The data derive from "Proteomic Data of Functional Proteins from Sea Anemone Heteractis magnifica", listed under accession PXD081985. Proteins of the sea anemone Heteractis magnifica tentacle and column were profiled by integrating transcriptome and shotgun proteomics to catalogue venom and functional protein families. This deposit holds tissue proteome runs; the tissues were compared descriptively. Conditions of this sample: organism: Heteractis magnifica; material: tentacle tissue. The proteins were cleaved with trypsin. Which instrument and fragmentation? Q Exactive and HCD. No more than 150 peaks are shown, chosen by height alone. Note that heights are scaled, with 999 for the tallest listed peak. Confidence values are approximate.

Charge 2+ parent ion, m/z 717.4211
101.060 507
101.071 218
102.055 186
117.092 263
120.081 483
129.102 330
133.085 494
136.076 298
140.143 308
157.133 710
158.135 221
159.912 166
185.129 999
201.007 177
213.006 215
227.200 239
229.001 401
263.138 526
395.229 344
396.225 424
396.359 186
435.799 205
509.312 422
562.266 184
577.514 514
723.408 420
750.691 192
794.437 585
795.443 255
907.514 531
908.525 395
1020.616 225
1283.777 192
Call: ALAGTIIAGASLTFK
Assignment confidence: probable, 90%
Other contenders: none close
Modified residues: none | Formula: C66H112N16O19 | Monoisotopic mass: 1432.8290 Da | Matched intensity: 54% | Cleavage: one end was not made by the enzyme | Order not fixed by the main ion series: A1-L2, A3-T5, G9-L12, T13-K15
Peaks accounted for: 120.08 = imm F, 129.10 = y1-H2O+, 157.13 = a2+, 158.14 = a2+ iso1, 185.13 = b2+, 395.23 = y3+, 396.23 = b5-H2O+, 509.31 = b6-H2O+, 723.41 = y7+, 794.44 = y8+, 795.44 = y8+ iso1, 907.51 = y9+, 908.53 = y9+ iso1, 1020.62 = y10+